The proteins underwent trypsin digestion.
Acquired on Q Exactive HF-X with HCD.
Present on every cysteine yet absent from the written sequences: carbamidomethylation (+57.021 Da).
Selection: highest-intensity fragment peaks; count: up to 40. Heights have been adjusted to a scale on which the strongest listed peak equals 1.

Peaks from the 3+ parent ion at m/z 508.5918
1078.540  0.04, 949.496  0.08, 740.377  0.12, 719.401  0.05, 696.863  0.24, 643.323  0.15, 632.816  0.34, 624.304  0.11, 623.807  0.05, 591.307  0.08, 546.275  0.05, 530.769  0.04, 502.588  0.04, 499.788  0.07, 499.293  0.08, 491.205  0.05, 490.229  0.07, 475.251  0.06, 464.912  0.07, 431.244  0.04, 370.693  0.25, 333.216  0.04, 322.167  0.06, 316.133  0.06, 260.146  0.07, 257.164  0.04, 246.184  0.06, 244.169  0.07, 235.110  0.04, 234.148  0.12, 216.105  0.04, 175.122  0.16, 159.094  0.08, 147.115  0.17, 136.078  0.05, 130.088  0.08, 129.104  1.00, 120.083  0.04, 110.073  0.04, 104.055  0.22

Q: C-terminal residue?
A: K, that is, lysine.

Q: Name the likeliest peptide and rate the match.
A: MKWETEKEEVSK, probability 99%

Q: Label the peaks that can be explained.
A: 104.055 immonium M | 129.104 y1-H2O | 130.088 y1-NH3 | 147.115 y1 | 159.094 immonium W | 234.148 y2 | 260.146 b2 | 316.133 WE internal | 333.216 y3 | 464.912 y11+++ | 475.251 y8++ | 502.588 p-H2O+++ | 530.769 y9-H2O++ | 591.307 y5 | 623.807 y10-H2O++ | 624.304 y10-NH3++ | 632.816 y10++ | 696.863 y11++ | 719.401 y6 | 949.496 y8 | 1078.540 y9